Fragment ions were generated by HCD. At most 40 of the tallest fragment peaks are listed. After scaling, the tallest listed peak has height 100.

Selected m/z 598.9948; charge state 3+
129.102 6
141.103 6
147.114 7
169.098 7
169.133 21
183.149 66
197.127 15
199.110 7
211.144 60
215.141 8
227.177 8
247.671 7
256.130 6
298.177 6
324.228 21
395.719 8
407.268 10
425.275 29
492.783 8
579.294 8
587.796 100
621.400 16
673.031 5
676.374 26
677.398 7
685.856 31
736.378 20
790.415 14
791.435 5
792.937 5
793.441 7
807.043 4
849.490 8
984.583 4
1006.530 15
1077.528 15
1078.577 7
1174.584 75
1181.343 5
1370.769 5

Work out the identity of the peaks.
129.102  y1-H2O
141.103  int(PA-CO)
147.114  y1
169.098  int(PA)
169.133  int(PV-CO)
183.149  a2
197.127  int(PV)
211.144  b2
215.141  int(LT)
227.177  int(LL)
256.130  int(PAS)
298.177  int(TPV)
324.228  b3
395.719  y6^2+
407.268  b4-H2O
425.275  b4
587.796  y10^2+
621.400  b6
676.374  y5
685.856  y12^2+
736.378  y13^2+
790.415  y6
1077.528  y9
1174.584  y10

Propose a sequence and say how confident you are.
PLLTPVPASENPFREK
Probability correct: 0.99

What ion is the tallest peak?
The peak at m/z 587.796 is the ion y10^2+, which here means the last 10 residues (PASENPFREK), charge 2+.